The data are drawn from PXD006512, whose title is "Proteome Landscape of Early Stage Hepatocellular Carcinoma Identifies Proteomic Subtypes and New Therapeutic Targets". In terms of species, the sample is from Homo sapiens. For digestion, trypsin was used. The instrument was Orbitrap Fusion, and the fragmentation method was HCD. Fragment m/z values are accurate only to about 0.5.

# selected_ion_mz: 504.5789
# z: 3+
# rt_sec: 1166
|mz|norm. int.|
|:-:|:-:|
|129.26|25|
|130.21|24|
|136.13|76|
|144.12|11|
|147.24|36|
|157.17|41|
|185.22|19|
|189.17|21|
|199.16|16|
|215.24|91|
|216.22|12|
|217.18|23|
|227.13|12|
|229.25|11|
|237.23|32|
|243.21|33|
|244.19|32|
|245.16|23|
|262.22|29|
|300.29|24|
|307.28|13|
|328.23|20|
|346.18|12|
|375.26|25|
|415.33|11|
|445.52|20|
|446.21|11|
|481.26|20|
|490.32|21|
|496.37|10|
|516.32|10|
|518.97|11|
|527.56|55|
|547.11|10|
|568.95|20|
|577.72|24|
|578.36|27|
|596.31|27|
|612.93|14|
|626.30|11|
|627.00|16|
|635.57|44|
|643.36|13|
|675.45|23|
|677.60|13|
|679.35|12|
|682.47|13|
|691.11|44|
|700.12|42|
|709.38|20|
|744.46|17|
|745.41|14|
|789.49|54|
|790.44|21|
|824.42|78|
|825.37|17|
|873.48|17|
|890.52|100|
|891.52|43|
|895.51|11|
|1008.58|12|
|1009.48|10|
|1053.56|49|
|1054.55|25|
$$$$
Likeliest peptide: LEDTYTNK[Carbamidomethyl]DLDK
Probability correct: 0.70
Also possible: none
Peak identities:
136.13  imm(Y)
147.24  y(1)
215.24  a(2)
243.21  b(2)
262.22  y(2)
375.26  y(3)
490.32  y(4)
527.56  y(8)++
577.72  y(9)++
635.57  y(10)++
675.45  y(5)
700.12  y(11)++
789.49  y(6)
790.44  y(6) iso1
873.48  y(7)-NH3
890.52  y(7)
891.52  y(7) iso1
1053.56  y(8)
1054.55  y(8) iso1